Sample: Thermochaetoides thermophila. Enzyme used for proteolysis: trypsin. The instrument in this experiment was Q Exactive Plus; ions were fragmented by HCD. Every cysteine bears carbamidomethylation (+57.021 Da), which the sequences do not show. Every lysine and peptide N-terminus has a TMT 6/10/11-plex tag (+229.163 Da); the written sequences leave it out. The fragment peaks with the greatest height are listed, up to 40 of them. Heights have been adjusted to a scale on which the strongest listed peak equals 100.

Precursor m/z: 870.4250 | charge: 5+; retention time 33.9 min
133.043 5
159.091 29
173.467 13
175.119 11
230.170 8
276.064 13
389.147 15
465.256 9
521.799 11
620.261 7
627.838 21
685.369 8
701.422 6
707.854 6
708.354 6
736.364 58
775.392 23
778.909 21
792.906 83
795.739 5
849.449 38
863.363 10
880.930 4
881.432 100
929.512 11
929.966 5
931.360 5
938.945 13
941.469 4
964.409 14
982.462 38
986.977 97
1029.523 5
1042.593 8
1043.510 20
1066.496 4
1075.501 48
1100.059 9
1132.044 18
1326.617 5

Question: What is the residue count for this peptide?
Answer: It contains 33 residues.

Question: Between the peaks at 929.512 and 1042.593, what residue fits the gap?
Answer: Peak-to-peak difference 113.081; matches leucine or isoleucine (L/I), residue mass 113.084.

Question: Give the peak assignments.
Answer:
175.119,y1
620.261,y5
863.363,y7
964.409,y8
775.392,y11^2+
881.432,y13^2+
938.945,y14^2+
982.462,y15^2+
1075.501,y16^2+
1132.044,y17^2+
929.512,b6
465.256,b6^2+
1042.593,b7
521.799,b7^2+
627.838,b9^2+
707.854,b10^2+
736.364,b11^2+
792.906,b12^2+
849.449,b13^2+
986.977,b15^2+
1043.510,b16^2+
1100.059,b17^2+
1066.496,y16-H2O^2+
276.064,internal DC
389.147,internal LCD
685.369,internal DPDK
133.043,imm(C(cam))
159.091,imm(W)
230.170,intact tag
708.354,b10^2+ M+1

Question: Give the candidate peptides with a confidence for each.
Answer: VMRPTDIPDCGLLCDLLWSDPDKDITGWSENDR
Certainty: firm
Other contenders: nothing close

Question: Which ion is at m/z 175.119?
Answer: Identity of m/z 175.119: y1 - the last residue (R), charge 1+.